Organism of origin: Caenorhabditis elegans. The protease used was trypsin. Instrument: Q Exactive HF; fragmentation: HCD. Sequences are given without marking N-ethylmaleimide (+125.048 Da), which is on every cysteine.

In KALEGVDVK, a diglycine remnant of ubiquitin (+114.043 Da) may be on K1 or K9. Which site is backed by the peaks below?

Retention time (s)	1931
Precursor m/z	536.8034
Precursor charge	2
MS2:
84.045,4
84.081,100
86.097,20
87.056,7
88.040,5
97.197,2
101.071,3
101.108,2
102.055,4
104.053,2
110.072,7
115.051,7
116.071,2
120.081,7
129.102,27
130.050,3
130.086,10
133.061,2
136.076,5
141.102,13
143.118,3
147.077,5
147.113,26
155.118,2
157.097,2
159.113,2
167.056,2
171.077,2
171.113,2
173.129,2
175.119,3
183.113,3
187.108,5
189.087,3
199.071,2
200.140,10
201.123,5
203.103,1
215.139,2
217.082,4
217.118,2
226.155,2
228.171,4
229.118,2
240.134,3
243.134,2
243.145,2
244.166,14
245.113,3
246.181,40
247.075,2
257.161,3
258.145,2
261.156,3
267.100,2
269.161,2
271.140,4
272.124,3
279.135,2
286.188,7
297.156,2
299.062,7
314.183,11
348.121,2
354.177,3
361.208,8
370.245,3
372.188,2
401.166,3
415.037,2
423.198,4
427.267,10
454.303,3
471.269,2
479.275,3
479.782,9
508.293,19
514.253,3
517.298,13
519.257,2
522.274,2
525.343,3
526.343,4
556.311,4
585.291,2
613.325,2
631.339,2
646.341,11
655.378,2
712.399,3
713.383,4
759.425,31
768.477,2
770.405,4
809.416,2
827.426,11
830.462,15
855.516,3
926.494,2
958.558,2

y1 at 147.113, y2 at 246.181 and y7 at 759.425: consistent with K1, not with K9. K1 bears the modification, and the peptide is K(gg)ALEGVDVK.

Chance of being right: 99%
Assigned peaks: 147.113 is y1; 246.181 is y2; 361.208 is y3; 517.298 is y5; 646.341 is y6; 759.425 is y7; 830.462 is y8; 314.183 is b2; 427.267 is b3; 556.311 is b4; 613.325 is b5; 712.399 is b6; 827.426 is b7; 926.494 is b8; 129.102 is y1-18; 130.086 is y1-17; 228.171 is y2-18; 297.156 is b2-17; 809.416 is b7-18; 286.188 is a2; 272.124 is int. GVD; 401.166 is int. EGVD; 84.045 is immonium E-18; 84.081 is immonium K-17; 86.097 is immonium L/I; 88.040 is immonium D; 101.108 is immonium K; 102.055 is immonium E